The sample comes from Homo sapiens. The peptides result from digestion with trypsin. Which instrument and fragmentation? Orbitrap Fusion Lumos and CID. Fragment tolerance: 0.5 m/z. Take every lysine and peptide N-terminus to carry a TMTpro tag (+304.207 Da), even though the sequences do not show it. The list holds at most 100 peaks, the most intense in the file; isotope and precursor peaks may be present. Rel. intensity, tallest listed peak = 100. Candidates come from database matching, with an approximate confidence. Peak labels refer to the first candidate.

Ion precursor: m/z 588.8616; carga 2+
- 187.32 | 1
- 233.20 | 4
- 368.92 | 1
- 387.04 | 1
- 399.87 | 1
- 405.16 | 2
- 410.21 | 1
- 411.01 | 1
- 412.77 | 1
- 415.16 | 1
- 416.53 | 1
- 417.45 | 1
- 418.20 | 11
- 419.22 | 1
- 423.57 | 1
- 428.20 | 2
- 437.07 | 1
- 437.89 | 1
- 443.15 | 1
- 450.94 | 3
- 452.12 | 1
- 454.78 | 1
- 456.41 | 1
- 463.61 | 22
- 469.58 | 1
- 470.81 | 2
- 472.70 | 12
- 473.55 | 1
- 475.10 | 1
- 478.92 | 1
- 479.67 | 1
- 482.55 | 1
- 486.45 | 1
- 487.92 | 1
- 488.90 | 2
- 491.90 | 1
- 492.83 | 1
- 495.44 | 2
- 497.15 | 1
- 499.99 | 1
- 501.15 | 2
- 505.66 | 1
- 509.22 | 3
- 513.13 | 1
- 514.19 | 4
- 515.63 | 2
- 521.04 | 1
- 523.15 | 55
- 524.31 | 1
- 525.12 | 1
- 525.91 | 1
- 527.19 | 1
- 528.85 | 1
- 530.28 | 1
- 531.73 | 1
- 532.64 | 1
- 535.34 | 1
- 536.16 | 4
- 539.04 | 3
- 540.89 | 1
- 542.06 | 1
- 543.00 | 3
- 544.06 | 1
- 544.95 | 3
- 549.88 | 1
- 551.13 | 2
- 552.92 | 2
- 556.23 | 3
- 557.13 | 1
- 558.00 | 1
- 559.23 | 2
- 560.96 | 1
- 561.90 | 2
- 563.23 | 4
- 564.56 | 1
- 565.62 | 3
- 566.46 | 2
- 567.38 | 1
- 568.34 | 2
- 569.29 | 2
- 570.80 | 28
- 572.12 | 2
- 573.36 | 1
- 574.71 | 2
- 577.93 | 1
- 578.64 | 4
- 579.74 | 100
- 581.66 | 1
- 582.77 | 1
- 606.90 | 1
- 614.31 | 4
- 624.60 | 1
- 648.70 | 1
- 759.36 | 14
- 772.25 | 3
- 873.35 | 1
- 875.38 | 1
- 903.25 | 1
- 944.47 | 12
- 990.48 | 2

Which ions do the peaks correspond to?
233.20: y2 +TL, 563.23: y6, 759.36: y8 +PV, 418.20: b1 +L, 614.31: b3 +PV, 772.25: b5 +GT, 944.47: b7 +TA, 579.74: p-H2O++, 419.22: b1 iso1

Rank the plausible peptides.
LPVGTTATL
Probability: 95%
Also possible: none